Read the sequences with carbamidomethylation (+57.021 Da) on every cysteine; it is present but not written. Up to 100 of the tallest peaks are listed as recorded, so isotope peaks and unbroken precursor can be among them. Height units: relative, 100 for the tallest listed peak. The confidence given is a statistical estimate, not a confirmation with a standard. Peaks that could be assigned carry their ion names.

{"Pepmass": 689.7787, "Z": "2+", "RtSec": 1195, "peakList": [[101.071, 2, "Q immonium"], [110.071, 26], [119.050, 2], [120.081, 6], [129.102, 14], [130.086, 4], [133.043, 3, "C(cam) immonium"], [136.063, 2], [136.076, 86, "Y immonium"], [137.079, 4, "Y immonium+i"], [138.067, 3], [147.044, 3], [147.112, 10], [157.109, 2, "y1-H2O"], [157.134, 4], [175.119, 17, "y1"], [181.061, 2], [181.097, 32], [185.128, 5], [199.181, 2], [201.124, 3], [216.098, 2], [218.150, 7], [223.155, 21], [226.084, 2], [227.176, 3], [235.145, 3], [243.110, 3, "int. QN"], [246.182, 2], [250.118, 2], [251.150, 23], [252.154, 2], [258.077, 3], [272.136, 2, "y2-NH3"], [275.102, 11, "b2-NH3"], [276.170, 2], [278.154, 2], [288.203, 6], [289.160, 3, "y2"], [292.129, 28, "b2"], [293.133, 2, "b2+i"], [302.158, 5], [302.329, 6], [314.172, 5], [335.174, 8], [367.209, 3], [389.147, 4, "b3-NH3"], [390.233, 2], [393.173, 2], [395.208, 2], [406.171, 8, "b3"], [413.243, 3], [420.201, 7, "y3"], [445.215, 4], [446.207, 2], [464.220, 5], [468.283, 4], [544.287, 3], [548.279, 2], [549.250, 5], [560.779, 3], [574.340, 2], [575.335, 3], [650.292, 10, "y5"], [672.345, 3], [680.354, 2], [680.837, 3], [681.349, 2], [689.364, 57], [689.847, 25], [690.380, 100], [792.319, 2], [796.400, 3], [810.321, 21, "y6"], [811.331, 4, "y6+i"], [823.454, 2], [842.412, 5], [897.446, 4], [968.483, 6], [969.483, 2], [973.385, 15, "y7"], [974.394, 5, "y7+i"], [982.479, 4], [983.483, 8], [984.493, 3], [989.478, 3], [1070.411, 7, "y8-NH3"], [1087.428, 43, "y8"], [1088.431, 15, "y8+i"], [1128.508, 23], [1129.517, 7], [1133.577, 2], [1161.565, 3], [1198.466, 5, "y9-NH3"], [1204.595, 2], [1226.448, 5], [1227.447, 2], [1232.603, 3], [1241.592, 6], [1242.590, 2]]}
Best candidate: YQNYCTEMNR [secure]
PTMs: only the fixed ones
Intensity explained: 36%
Neutral mass: 1377.543 Da
Residues whose order the peaks leave open: Y1-Q2, T6-E7

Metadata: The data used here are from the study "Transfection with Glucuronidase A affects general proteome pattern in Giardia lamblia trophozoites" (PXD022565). Species: Giardia duodenalis assemblage B. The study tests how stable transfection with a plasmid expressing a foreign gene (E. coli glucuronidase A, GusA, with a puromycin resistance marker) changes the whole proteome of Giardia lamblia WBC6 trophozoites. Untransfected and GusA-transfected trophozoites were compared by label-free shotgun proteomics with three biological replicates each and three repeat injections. Conditions of this sample: strain: WBC6; material: trophozoites; genotype: wild type (untransfected); medium: modified TYI-S-33. The protease used was trypsin. MS instrument: Q Exactive HF | fragmentation: HCD.